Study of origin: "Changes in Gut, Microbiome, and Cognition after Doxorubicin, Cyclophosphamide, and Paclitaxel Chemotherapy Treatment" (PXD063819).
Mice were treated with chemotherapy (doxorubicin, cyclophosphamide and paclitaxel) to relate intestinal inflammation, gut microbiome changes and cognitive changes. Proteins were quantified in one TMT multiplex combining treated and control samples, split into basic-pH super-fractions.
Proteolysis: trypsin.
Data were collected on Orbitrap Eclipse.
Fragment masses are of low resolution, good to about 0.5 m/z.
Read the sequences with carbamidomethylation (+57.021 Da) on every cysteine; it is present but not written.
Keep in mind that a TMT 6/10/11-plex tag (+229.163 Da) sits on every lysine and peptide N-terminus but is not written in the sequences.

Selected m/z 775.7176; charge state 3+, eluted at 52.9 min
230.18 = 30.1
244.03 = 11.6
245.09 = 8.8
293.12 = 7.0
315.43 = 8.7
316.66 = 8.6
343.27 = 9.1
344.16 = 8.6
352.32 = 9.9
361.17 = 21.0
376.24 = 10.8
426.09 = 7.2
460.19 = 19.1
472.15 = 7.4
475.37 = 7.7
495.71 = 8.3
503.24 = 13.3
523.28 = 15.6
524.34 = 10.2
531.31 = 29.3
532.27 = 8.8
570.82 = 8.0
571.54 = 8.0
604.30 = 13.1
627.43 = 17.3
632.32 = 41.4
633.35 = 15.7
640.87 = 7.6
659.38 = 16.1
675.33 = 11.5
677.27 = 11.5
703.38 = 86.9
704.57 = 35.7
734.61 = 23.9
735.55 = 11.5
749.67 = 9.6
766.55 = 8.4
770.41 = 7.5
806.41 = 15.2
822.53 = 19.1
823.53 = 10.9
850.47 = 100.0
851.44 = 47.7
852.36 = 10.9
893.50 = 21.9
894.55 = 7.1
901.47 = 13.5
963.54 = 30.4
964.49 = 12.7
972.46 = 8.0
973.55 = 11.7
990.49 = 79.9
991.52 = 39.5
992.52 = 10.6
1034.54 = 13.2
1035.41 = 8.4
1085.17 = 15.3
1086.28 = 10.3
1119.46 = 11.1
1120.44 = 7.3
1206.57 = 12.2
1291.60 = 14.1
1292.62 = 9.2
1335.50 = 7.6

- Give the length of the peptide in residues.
  Peptide length = 19 residues.

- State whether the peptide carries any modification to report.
  None to report.

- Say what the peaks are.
  343.27 is b1+, 352.32 is b4++, 361.17 is y3+, 460.19 is y4+, 475.37 is a2+, 495.71 is y9++, 503.24 is b2+, 531.31 is y5+, 532.27 is y5+ iso1, 604.30 is a3+ or b9++, 632.32 is b3+, 633.35 is b3+ iso1, 659.38 is y6+, 675.33 is a4+, 703.38 is b4+, 704.57 is b4+ iso1, 806.41 is y7+, 850.47 is b5+, 851.44 is b5+ iso1, 893.50 is y8+, 894.55 is y8+ iso1, 963.54 is b6+, 964.49 is b6+ iso1, 972.46 is y9-H2O+, 990.49 is y9+, 991.52 is y9+ iso1, 1034.54 is b7+, 1035.41 is b7+ iso1, 1119.46 is y10+, 1120.44 is y10+ iso1, 1206.57 is b9+, 1291.60 is y12+, 1292.62 is y12+ iso1, 1335.50 is b10+

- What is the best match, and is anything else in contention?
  {"LCEAFLAGDEPSFQAVADR": "near certain"}